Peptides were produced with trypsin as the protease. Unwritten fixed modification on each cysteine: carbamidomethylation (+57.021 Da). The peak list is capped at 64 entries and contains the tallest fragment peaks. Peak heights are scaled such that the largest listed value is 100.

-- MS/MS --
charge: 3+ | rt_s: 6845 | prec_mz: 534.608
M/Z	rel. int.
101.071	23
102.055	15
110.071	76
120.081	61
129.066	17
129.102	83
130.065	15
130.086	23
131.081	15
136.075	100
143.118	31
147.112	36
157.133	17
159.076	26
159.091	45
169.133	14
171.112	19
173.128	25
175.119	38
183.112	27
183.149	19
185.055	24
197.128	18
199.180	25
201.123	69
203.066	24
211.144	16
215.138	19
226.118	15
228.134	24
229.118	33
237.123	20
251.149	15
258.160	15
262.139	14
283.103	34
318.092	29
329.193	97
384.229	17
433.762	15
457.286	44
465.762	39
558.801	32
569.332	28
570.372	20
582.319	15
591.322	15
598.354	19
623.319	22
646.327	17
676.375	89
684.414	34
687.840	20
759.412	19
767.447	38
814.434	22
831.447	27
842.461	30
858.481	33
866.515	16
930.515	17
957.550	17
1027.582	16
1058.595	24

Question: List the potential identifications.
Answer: GAVEEWVM[+15.9949]NIKPGR (99%)

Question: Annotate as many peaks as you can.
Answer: 101.07 = a2, 102.06 = E immonium, 129.07 = b2, 159.09 = W immonium, 175.12 = y1, 228.13 = b3, 329.19 = y3, 433.76 = y8-CH4SO^2+, 457.29 = y4, 465.76 = y8^2+, 558.80 = y9^2+, 570.37 = y5, 591.32 = y10-CH4SO^2+, 623.32 = y10^2+, 684.41 = y6, 687.84 = y11^2+, 767.45 = y7-CH4SO, 831.45 = y7, 866.52 = y8-CH4SO, 930.52 = y8

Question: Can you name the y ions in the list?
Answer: y1, y3, y4, y5, y6, y7, y8, y9, y10 and y11.

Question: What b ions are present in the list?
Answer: b2 and b3.

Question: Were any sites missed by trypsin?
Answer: No missed cleavages.

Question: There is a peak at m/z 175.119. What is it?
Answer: The annotation at m/z 175.119 is y1, which stands for the last residue (R), charge 1+.